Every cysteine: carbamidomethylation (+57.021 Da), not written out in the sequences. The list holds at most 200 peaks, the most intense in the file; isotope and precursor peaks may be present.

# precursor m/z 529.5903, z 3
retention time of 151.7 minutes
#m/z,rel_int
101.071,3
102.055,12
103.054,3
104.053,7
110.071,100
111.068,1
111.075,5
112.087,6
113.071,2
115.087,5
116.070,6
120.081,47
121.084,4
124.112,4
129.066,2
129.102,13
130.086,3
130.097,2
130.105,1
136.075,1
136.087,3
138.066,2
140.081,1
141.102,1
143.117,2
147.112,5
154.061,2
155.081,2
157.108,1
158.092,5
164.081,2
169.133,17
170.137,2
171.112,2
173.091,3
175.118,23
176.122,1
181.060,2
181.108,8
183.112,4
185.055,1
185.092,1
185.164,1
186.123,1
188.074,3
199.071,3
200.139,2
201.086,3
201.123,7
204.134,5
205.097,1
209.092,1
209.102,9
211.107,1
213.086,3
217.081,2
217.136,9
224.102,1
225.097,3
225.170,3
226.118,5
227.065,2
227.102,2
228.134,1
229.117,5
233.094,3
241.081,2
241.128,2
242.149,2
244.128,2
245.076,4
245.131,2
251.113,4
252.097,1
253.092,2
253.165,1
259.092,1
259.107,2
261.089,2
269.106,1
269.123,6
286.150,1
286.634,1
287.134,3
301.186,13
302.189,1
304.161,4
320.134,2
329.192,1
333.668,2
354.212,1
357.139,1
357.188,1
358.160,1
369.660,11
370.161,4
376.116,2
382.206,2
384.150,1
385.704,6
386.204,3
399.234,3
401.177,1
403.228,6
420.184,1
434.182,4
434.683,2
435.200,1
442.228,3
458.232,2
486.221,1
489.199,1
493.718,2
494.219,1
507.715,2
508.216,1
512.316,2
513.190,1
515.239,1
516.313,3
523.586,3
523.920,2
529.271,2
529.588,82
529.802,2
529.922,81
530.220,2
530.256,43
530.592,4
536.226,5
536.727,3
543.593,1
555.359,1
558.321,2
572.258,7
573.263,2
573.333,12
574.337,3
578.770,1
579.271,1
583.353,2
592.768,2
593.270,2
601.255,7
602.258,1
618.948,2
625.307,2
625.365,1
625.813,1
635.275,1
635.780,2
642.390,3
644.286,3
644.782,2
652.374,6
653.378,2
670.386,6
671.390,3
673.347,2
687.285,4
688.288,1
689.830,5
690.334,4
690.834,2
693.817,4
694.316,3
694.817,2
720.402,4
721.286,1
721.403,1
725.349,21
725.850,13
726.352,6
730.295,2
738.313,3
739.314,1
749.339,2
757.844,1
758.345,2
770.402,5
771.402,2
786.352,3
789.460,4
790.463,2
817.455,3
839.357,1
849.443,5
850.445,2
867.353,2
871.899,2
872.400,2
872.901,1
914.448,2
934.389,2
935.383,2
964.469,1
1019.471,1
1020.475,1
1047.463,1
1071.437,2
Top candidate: HAEREDEFGLVER, very high, 99%
Mods: none; Chemical formula: C67H103N21O24; Theoretical neutral mass: 1585.7485 Da; Share of listed intensity explained: 64%; Cleavages seen: 11 of 12; Organism: Brugia malayi
Labelled peaks:
mz,ion
110.071,immonium H
529.588,precursor+++
529.922,precursor+++ iso1
120.081,immonium F
530.256,precursor+++ iso2
175.118,y1
725.349,y12++
725.850,y12++ iso1
102.055,immonium E
573.333,y5
369.660,b6++
209.102,b2
181.108,a2
201.123,internal VE-CO
112.087,immonium R-NH3
726.352,y12++ iso2
403.228,y3
536.226,b9++
849.443,y7
229.117,internal VE
158.092,y1-NH3
689.830,y11++
111.075,immonium H iso1
720.402,y6
690.334,y11++ iso1
121.084,immonium F iso1
434.182,b7++
245.076,internal ED
370.161,b6++ iso1
530.592,precursor+++ iso3
304.161,y2
173.091,internal AE-CO
574.337,y5 iso1
287.134,y2-NH3
516.313,y4
523.586,precursor-H2O+++
536.727,b9++ iso1
738.313,b6
201.086,internal AE
227.065,internal ED-H2O
625.307,y10++
143.117,internal GL-CO
850.445,y7 iso1
507.715,b8++
530.220,internal ERED
1071.437,b9
217.081,internal ED-CO
320.134,b3-H2O
592.768,b10++
593.270,b10++ iso1
867.353,b7
434.683,b7++ iso1
171.112,internal GL
523.920,precursor-H2O+++ iso1
690.834,y11++ iso2
157.108,y1-H2O
964.469,y8
721.403,y6 iso1
286.150,y2-H2O
176.122,y1 iso1
721.286,b6-NH3
211.107,internal VE-H2O
357.188,internal AER
839.357,a7
205.097,internal FG
739.314,b6 iso1
401.177,internal RED
508.216,b8++ iso1
625.813,y10++ iso1
Likely interfering peptide: RLELASFPDSGLPGK [z=3] - y1 147.112, y2 204.134, y3 301.186, b3 399.234, b4 512.316, y6 558.321, b5 583.353, b6 670.386, y7 673.347, y8 770.402, b7 817.455

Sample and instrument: This one is from Brugia malayi. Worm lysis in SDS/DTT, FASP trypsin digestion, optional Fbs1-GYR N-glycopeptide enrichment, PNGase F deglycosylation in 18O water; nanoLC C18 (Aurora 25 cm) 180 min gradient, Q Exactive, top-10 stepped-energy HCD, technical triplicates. Recorded for this sample: material: whole worms; time: adult male; treatment: PNGase F deglycosylation in 18O water; extract: total tryptic peptides (no enrichment). Digestion: trypsin. Data were collected on Q Exactive.